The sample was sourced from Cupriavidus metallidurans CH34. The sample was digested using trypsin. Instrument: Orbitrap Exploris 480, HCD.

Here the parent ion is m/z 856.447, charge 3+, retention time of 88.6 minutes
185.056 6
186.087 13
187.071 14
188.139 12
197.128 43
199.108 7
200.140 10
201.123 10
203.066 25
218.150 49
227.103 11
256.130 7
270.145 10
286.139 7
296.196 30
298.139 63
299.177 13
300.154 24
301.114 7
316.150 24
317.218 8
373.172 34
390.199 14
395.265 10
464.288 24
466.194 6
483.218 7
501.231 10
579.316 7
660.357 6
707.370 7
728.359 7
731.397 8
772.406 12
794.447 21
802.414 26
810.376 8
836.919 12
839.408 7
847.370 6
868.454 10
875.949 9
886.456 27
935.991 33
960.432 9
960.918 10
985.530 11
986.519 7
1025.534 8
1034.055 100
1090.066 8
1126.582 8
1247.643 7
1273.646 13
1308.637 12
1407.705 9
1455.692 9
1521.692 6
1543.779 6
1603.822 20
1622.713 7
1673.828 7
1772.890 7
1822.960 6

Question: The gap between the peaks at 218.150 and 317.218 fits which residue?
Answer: The residue mass of valine (V) is 99.068, which matches the gap of 99.068.

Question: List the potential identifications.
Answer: DSLGQPVVVENRPGAGGNLGADFVAK
Chance of being right: 0.99
Competing matches: nothing close

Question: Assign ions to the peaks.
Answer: {"b2-H2O": 185.06, "internal-GQ": 186.09, "internal-PV": 197.13, "y2-H2O": 200.14, "y2-NH3": 201.12, "b2": 203.07, "y2": 218.15, "internal-PVV": 296.20, "b3-H2O": 298.14, "b3": 316.15, "y3": 317.22, "b4": 373.17, "internal-PVVV": 395.27, "y4": 464.29, "b5-H2O": 483.22, "b5": 501.23, "y5": 579.32, "y7": 707.37, "y16^2": 772.41, "y17^2": 836.92, "y18^2": 886.46, "y19^2": 935.99, "y20^2": 985.53, "y21-NH3^2": 1025.53, "y21^2": 1034.06, "y23^2": 1126.58, "y14": 1273.65, "y16": 1543.78}
Apparently also in the isolation window: DAIYANPEATDEDYMHAAELEAK, 3+, precursor 856.38. Ions: b2 187.07, b3 300.15, y6 660.36, y7 731.40, y8 868.45